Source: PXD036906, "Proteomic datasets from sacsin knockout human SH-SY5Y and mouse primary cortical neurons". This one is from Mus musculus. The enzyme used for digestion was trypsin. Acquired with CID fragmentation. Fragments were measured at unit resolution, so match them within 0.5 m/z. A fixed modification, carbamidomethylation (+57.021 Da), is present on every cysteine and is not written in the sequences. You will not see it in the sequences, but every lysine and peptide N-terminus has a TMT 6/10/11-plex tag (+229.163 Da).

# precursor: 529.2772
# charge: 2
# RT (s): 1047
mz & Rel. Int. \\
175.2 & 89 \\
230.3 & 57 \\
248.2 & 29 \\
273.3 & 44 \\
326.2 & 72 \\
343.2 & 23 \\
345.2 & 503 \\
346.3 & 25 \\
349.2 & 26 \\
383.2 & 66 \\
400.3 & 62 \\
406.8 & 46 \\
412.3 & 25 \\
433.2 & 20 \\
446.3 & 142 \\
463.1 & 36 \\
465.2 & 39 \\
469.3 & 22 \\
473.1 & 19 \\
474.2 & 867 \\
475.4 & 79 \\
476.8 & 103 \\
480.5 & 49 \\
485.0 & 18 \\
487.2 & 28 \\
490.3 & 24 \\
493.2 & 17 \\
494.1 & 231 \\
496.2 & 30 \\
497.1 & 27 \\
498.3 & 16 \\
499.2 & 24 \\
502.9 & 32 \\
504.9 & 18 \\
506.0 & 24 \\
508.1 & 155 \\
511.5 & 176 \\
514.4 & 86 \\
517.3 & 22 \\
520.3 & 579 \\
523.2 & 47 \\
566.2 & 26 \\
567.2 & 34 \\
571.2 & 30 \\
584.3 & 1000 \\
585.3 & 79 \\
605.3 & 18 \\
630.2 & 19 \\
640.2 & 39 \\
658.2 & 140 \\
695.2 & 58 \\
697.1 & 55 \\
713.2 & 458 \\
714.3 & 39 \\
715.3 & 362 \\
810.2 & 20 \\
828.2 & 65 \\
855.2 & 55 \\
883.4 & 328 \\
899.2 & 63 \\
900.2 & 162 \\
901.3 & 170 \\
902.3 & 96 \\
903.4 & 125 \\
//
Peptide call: DEPSGPAR
Match confidence: 99%
Modified residues: only the fixed ones | Elemental formula: C41[13C]4H73N12[15N]O16 | Cleavages seen: 6 of 7 | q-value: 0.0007 | Organism: Mus musculus | Neutral mass: 1056.540 Da | Residues the ladder does not order: P6-A7
Peak identities: 584.3 y6 | 474.2 b2 | 520.3 p-18^2 | 345.2 b1 | 713.2 y7 | 715.3 b5 | 883.4 b7 | 446.3 a2 | 658.2 b4 | 175.2 y1 | 585.3 y6 iso1 | 326.2 y3-17 | 383.2 y4-17 | 400.3 y4 | 695.2 y7-18 | 714.3 y7 iso1 | 567.2 y6-17 | 571.2 b3 | 487.2 y5 | 566.2 y6-18 | 343.2 y3 | 469.3 y5-18